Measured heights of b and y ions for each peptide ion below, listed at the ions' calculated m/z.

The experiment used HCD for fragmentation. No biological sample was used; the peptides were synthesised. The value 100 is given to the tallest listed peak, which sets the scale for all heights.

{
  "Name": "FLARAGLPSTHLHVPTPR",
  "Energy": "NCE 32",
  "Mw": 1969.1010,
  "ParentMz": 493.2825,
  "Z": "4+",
  "Mz": [1264.716, 1014.573, 956.542, 819.484, 741.912, 729.441, 706.399, 706.394, 677.883, 632.862, 621.341, 616.357, 608.352, 599.337, 576.320, 572.815, 570.657, 569.341, 559.335, 546.978, 533.304, 529.299, 488.298, 478.775, 470.272, 467.930, 452.258, 414.563, 410.245, 373.219, 365.224, 353.703, 308.682, 285.174, 272.172, 261.160, 236.138, 235.640, 175.119],
  "abundance": [3, 2, 2, 15, 3, 44, 43, 43, 5, 7, 68, 41, 57, 2, 9, 22, 83, 26, 5, 2, 2, 8, 3, 11, 100, 2, 11, 23, 3, 8, 2, 8, 4, 1, 10, 7, 3, 15, 19],
  "annotation": ["b12", "b10", "y8", "y7", "y14++", "b7", "y6", "y13++", "y12++", "b12++", "y11++", "b6", "y17+++", "b17+++", "b11++", "y10++", "y16+++", "y5", "b5", "y15+++", "b15+++", "y9++", "b4", "y8++", "y4", "b13+++", "y12+++", "y11+++", "y7++", "y3", "b7++", "y6++", "b6++", "y5++", "y2", "b2", "y6+++", "y4++", "y1"]
}

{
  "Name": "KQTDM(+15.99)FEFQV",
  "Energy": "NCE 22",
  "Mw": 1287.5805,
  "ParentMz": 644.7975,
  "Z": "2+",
  "Mz": [1171.509, 1043.450, 1032.434, 896.382, 767.339, 669.324, 620.271, 586.258, 522.229, 473.235, 448.695, 393.213, 358.208, 257.161, 246.145, 118.086],
  "abundance": [11, 62, 1, 100, 15, 2, 11, 56, 40, 5, 21, 18, 6, 3, 27, 5],
  "annotation": ["b9", "b8", "y8", "b7", "b6", "y5", "b5", "b9++", "b8++", "b4", "b7++", "y3", "b3", "b2", "y2", "y1"]
}

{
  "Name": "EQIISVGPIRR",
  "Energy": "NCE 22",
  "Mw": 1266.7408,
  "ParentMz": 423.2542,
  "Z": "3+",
  "Mz": [784.479, 598.378, 571.309, 569.856, 547.322, 541.357, 505.827, 484.277, 449.285, 392.743, 371.193, 349.227, 299.693, 271.182, 258.108, 175.119],
  "abundance": [1, 1, 1, 1, 1, 1, 67, 1, 89, 100, 1, 9, 9, 1, 6, 1],
  "annotation": ["y7", "y5", "b5", "y10++", "b10++", "y4", "y9++", "b4", "y8++", "y7++", "b3", "y6++", "y5++", "y4++", "b2", "y1"]
}

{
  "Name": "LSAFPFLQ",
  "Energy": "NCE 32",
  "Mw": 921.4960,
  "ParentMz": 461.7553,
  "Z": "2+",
  "Mz": [663.350, 516.282, 504.282, 419.229, 272.160, 260.160, 201.123, 147.076],
  "abundance": [11, 13, 19, 8, 8, 30, 8, 100],
  "annotation": ["b6", "b5", "y4", "b4", "b3", "y2", "b2", "y1"]
}

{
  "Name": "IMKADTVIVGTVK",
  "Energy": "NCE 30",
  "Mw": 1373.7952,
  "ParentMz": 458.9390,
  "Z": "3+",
  "Mz": [1002.583, 931.546, 872.491, 816.519, 759.407, 715.471, 660.339, 631.363, 616.403, 565.843, 559.291, 503.319, 444.264, 404.250, 373.227, 347.229, 330.673, 308.705, 252.163, 246.181, 245.132, 147.113],
  "abundance": [8, 3, 7, 2, 38, 4, 35, 11, 87, 13, 8, 100, 5, 73, 4, 9, 2, 4, 6, 26, 2, 35],
  "annotation": ["y10", "y9", "b8", "y8", "b7", "y7", "b6", "y12++", "y6", "y11++", "b5", "y5", "b4", "y4", "b3", "y3", "b6++", "y6++", "y5++", "y2", "b2", "y1"]
}